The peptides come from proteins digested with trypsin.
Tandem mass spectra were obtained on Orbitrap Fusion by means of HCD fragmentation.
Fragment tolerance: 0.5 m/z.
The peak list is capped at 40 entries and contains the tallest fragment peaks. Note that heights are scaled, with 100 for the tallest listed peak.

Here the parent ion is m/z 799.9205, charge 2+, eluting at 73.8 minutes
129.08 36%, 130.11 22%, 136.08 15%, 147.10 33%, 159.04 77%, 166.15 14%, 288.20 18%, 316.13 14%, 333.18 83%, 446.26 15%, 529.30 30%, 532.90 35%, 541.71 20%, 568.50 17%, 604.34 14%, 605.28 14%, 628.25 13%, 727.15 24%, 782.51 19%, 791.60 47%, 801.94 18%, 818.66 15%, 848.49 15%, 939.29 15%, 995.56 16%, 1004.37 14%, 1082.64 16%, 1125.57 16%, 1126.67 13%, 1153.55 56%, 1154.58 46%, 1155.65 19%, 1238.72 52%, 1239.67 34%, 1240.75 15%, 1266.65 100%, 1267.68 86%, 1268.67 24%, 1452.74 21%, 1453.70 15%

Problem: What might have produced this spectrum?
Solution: SGRIDVYGFSALWK (0.99)

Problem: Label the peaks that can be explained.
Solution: 147.10: y1+, 333.18: y2+, 446.26: y3+, 604.34: y5+, 529.30: b5+, 628.25: b6+, 848.49: b8+, 995.56: b9+, 1082.64: b10+, 541.71: b10++, 1153.55: b11+, 1266.65: b12+, 1452.74: b13+, 129.08: y1-H2O+, 316.13: y2-NH3+, 1125.57: a11+, 136.08: Y immonium, 159.04: W immonium, 1154.58: b11+ 13C, 1267.68: b12+ 13C, 1453.70: b13+ 13C

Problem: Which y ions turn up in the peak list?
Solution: y1, y2, y3 and y5.

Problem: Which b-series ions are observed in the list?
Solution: b5, b6, b8, b9, b10, b11, b12 and b13.

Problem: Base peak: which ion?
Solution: mz=1266.65; ion=b12+; description=the first 12 residues (SGRIDVYGFSAL), charge 1+